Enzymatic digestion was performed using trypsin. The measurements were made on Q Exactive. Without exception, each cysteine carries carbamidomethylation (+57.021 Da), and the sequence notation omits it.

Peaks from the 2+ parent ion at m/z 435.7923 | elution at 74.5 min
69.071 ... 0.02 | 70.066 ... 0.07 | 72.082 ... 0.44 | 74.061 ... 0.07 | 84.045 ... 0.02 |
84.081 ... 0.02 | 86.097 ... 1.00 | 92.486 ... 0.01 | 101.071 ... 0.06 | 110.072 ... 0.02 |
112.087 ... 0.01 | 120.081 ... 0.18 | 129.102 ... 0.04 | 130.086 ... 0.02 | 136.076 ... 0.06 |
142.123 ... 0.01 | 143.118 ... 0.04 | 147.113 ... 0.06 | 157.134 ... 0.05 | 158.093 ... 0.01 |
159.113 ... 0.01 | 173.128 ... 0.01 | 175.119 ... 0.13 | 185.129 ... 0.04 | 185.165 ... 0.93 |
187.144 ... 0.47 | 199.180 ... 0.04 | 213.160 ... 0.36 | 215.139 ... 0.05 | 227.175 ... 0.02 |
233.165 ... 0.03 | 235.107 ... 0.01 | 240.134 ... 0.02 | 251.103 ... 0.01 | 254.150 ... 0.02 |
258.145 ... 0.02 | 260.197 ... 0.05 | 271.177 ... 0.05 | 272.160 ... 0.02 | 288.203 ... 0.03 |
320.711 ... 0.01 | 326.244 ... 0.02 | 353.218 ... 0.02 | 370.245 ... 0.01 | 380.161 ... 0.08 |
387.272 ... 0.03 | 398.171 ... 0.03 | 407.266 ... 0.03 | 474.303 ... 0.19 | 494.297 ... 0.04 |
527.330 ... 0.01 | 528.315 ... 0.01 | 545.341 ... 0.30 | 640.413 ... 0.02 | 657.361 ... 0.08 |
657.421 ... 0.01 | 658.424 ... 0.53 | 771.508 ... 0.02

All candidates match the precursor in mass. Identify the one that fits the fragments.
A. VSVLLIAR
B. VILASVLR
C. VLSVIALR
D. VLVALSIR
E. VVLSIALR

B
Matches (b and y ions) = 2 for A, 9 for B, 5 for C, 5 for D and 3 for E.

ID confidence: firm, 99%
Peak labels:
  175.119 y1
  288.203 y2
  387.272 y3
  474.303 y4
  545.341 y5
  658.424 y6
  771.508 y7
  213.160 b2
  326.244 b3
  158.093 y1-NH3
  271.177 y2-NH3
  370.245 y3-NH3
  527.330 y5-H2O
  528.315 y5-NH3
  640.413 y6-H2O
  320.711 y6-H2O++
  185.165 a2
  157.134 int. LA-CO
  185.129 int. LA
  199.180 int. IL-CO
  227.175 int. IL
  240.134 int. ASV-H2O
  254.150 int. LAS-H2O
  258.145 int. ASV
  272.160 int. LAS
  72.082 imm. V
  86.097 imm. L/I
  112.087 imm. R-NH3